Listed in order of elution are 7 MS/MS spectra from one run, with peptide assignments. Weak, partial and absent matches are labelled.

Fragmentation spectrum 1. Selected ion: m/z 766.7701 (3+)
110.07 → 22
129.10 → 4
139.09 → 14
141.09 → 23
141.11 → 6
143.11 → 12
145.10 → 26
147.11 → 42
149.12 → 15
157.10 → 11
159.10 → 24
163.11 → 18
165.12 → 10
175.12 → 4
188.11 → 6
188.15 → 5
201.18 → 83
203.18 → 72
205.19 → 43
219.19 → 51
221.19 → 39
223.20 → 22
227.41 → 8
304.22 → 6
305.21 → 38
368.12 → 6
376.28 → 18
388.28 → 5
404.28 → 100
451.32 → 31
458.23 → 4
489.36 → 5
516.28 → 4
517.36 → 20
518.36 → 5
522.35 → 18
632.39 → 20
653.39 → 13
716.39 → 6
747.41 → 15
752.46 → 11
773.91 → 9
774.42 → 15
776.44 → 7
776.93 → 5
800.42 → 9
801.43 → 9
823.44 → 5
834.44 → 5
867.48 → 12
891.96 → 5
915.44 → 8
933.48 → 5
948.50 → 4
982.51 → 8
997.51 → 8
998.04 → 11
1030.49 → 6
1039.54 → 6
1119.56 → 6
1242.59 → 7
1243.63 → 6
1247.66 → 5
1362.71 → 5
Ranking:
1) [iTRAQ8plex]-VIN[Deamidated]DK[iTRAQ8plex]HDDVMAK[iTRAQ8plex] (98%)
Fragment annotation:
110.07: H immonium
305.21: whole tag
368.12: internal HDD
376.28: a1+
404.28: b1+
451.32: y1+
489.36: a2+
517.36: b2+
522.35: y2+
632.39: b3+
653.39: y3+
716.39: b7++
747.41: b4+
752.46: y4+
773.91: b8++
776.44: y8++
800.42: internal N[Deamidated]DK[iTRAQ8plex]H
823.44: b9++
867.48: y5+
982.51: y6+
1119.56: y7+

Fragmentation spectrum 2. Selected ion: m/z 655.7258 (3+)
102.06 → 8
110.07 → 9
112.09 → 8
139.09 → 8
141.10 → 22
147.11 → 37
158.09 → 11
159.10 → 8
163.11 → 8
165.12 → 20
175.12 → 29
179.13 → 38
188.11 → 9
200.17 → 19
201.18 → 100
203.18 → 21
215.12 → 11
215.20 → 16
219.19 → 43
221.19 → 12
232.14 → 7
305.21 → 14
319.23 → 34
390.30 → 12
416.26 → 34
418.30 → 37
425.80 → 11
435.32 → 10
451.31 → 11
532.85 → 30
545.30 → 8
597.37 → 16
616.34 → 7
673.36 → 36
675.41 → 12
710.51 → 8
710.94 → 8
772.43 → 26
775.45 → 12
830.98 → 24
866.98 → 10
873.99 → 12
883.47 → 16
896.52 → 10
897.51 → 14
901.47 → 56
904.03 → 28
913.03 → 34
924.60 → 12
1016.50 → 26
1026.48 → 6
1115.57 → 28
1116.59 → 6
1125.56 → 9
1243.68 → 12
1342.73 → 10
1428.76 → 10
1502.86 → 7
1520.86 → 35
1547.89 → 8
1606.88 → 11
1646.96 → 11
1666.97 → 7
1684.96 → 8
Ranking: unidentified

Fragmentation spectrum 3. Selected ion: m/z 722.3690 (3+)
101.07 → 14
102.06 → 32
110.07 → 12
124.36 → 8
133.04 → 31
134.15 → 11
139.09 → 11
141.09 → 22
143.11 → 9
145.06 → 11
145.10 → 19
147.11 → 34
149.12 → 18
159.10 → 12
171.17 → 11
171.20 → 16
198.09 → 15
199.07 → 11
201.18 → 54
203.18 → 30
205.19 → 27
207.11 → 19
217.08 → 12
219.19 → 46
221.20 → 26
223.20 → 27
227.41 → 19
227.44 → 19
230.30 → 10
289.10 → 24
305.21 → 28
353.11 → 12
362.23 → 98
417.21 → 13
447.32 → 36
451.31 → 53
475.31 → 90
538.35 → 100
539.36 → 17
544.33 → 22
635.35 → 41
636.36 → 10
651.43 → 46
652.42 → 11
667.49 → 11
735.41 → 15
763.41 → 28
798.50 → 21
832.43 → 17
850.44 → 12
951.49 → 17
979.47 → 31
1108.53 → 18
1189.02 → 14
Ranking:
1) [iTRAQ8plex]-GIC[Carbamidomethyl]QSEEN[Deamidated]GSFLSK[iTRAQ8plex] (90%)
Fragment annotation:
101.07: Q immonium
102.06: E immonium
133.04: C(cam) immonium
145.06: internal GS
199.07: internal SE-H2O
217.08: internal SE
305.21: whole tag
362.23: b1+
447.32: a2+
451.31: y1+
475.31: b2+
538.35: y2+
635.35: b3+
651.43: y3+
735.41: a4+
763.41: b4+
798.50: y4+
832.43: b5-H2O+
850.44: b5+
979.47: b6+
1108.53: b7+

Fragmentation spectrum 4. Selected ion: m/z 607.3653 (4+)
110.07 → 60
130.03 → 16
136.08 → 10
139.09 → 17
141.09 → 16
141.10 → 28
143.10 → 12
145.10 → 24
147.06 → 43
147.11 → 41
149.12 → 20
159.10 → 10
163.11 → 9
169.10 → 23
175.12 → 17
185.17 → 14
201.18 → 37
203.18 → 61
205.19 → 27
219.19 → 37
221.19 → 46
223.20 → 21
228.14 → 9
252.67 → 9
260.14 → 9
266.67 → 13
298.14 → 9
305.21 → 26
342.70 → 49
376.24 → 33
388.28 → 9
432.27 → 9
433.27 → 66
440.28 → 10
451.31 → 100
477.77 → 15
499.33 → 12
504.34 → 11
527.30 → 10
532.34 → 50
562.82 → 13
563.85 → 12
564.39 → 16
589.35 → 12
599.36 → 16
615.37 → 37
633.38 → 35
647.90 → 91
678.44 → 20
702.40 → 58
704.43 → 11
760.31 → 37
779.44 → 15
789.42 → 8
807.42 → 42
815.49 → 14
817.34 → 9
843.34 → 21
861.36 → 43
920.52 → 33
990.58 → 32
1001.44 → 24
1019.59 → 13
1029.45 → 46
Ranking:
1) [iTRAQ8plex]-AGVTC[Propionamide]IVLPAENK[iTRAQ8plex]K[iTRAQ8plex] (90%)
Fragment annotation:
298.14: internal PAE
305.21: whole tag
376.24: b1+
432.27: y6+++
433.27: b2+
451.31: y1+
499.33: y3++
504.34: a3+
532.34: b3+
563.85: y4++
599.36: y5++
615.37: b4-H2O+
633.38: b4+
647.90: y6++
704.43: y7++
789.42: b5-H2O+
807.42: b5+
920.52: b6+
1019.59: b7+

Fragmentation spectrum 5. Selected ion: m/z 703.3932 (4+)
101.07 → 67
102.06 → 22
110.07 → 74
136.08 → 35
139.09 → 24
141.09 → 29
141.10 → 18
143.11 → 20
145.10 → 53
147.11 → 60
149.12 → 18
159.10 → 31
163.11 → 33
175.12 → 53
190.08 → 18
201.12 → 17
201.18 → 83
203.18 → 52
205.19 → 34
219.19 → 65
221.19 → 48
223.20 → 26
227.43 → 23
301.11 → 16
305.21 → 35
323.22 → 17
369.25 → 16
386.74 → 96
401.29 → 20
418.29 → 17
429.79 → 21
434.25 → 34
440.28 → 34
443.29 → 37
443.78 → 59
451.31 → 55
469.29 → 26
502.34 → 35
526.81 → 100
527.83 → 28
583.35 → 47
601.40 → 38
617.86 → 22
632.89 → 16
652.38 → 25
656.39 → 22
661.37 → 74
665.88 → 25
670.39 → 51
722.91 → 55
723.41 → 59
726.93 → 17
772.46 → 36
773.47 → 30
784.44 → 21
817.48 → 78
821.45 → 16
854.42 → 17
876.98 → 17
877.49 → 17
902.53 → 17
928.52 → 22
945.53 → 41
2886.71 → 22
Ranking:
1) [iTRAQ8plex]-K[iTRAQ8plex]AEDLSSLN[Deamidated]GQLQSEVTLLR (90%)
Fragment annotation:
101.07: Q immonium
102.06: E immonium
175.12: y1+
301.11: internal N[Deamidated]GQ
369.25: b1++
401.29: y3+
469.29: b3++
502.34: y4+
526.81: b4++
583.35: b5++
601.40: y5+
617.86: b6-H2O++
661.37: b7-H2O++
670.39: b7++
726.93: b8++
784.44: b9++
817.48: y7+
876.98: b11++
928.52: y8-NH3+
945.53: y8+

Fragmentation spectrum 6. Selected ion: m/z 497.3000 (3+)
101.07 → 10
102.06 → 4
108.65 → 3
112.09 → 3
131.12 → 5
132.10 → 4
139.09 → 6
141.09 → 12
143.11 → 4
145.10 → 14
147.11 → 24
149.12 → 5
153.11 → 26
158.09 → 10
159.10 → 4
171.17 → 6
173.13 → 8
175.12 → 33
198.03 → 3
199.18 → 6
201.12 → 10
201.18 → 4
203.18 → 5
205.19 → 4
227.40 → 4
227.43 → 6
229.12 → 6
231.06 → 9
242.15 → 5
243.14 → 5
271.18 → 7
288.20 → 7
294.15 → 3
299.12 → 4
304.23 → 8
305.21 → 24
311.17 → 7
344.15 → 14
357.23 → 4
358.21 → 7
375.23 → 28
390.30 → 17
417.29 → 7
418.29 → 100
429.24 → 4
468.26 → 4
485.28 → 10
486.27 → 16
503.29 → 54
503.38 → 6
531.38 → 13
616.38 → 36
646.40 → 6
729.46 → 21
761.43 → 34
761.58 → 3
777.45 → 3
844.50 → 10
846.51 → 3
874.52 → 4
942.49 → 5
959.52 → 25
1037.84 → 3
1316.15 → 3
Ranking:
1) [iTRAQ8plex]-IIN[Deamidated]DLLQSLR (99%)
Fragment annotation:
101.07: Q immonium
112.09: R-NH3 immonium
158.09: y1-NH3+
173.13: internal SL-CO
175.12: y1+
201.12: internal SL
229.12: internal IN[Deamidated]
231.06: internal N[Deamidated]D
242.15: internal LQ
271.18: y2-NH3+
288.20: y2+
344.15: internal IN[Deamidated]D
357.23: y3-H2O+
358.21: y3-NH3+
375.23: y3+
390.30: a1+
418.29: b1+
485.28: y4-H2O+
486.27: y4-NH3+
503.29: y4+
503.38: a2+
531.38: b2+
616.38: y5+
646.40: b3+
729.46: y6+
761.43: b4+
844.50: y7+
874.52: b5+
942.49: y8-NH3+
959.52: y8+

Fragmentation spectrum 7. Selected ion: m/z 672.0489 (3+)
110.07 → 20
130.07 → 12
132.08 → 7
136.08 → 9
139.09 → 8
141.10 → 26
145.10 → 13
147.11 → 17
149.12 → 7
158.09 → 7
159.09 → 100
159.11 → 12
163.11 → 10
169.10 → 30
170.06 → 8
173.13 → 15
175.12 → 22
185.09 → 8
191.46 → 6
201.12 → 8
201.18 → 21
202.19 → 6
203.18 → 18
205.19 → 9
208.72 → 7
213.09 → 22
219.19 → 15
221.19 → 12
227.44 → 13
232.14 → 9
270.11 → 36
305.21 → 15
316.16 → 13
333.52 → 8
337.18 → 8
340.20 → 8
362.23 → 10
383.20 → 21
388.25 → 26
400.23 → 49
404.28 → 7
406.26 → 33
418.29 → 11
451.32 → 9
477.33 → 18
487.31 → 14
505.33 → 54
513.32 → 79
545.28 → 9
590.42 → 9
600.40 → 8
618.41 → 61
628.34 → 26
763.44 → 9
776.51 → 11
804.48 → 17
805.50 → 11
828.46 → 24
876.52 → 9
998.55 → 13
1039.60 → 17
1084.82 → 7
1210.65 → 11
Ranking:
1) [iTRAQ8plex]-TVLWPN[Deamidated]GLSLDIPAGR (80%)
2) [iTRAQ8plex]-TVLWPNGLSLDIPAGR as its M+1 isotope (10%)
Deamidation and a 13C precursor both add about 1 Da.
Fragment annotation (top candidate):
141.10: internal PA-CO
158.09: y1-NH3+
159.09: W immonium
169.10: internal PA
173.13: internal LS-CO
175.12: y1+
185.09: internal PN[Deamidated]-CO
201.12: internal LS
213.09: internal PN[Deamidated]
232.14: y2+
270.11: internal PN[Deamidated]G
383.20: y4-NH3+
400.23: y4+
406.26: b1+
477.33: a2+
487.31: b2-H2O+
505.33: b2+
513.32: y5+
590.42: a3+
600.40: b3-H2O+
618.41: b3+
628.34: y6+
804.48: b4+
828.46: y8+
998.55: y10+
1210.65: y12+

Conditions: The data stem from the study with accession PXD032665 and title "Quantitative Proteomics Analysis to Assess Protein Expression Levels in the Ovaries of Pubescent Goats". The sample analysed here came from Capra hircus. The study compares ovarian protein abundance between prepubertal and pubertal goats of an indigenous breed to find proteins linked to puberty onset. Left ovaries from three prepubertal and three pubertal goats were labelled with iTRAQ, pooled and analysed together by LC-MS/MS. Sample details: strain: Anhui white goat; material: ovary; itraq mix: prepubertal and pubertal ovaries. Enzyme used for proteolysis: trypsin. The data come from Q Exactive HF.